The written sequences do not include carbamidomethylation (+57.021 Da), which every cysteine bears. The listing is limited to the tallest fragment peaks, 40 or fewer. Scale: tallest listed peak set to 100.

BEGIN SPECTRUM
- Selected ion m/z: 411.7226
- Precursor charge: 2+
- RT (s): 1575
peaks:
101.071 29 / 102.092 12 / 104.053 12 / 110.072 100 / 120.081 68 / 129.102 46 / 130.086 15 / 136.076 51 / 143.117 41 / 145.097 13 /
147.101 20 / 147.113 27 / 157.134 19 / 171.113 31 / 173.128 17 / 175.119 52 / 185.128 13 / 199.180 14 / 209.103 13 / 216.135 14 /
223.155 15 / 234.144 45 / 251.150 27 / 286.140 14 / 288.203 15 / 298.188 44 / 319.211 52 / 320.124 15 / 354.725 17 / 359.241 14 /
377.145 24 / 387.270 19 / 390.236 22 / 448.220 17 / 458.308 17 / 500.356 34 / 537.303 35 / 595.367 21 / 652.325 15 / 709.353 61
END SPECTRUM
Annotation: {"F immonium": 120.08, "y1-H2O": 129.10, "y1-NH3": 130.09, "a2": 143.12, "y1": 147.11, "b2": 171.11, "y2-H2O": 216.14, "y2": 234.14, "b3": 286.14, "int. GDF": 320.12, "int. GDFG": 377.15, "y4": 390.24, "y5": 537.30, "y6": 652.33, "y7": 709.35}
Proposed peptide: LGDFGVSK
Assignment confidence: 99%
Molecular formula: C37H59N9O12; Calculated mass: 821.4283 Da; Source protein: non-specific serine/threonine protein kinase (CHLRE_01g001800v5, A0A2K3E4Q7); Species: Chlamydomonas reinhardtii

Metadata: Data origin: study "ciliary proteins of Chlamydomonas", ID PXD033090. Organism of origin: Chlamydomonas reinhardtii. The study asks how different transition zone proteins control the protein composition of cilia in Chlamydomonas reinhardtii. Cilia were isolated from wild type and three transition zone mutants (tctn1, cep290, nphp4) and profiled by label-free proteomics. Recorded for this sample: strain: 21gr (CC-1690, mt+); genotype: wild type; material: cilia. Digestion enzyme: trypsin. Fragmentation: HCD; instrument: Q Exactive HF.